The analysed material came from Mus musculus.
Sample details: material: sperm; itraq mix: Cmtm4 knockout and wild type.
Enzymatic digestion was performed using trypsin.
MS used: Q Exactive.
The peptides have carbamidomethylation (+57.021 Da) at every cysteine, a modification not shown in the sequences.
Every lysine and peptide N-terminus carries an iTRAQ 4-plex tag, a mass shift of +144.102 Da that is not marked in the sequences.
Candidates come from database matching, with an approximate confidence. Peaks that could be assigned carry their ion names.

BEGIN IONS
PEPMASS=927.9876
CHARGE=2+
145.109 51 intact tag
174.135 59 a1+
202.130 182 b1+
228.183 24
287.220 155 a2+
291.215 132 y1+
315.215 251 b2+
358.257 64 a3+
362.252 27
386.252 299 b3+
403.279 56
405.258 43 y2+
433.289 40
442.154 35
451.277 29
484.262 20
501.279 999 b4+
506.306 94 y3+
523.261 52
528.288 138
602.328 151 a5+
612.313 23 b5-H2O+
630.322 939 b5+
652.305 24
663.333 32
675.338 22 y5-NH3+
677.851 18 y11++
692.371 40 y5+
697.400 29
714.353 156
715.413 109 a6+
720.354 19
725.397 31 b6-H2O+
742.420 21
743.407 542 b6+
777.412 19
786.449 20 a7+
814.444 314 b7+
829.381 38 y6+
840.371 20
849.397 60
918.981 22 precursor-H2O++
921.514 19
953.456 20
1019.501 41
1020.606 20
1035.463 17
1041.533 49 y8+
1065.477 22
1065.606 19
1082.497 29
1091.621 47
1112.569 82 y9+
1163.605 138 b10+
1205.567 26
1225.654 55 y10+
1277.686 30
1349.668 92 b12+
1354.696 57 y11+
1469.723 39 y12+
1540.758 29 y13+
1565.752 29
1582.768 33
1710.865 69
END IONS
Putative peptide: GLADELALVDADTNK + a sodium ion in place of a proton (+21.982 Da) (site open) (probable, 90%)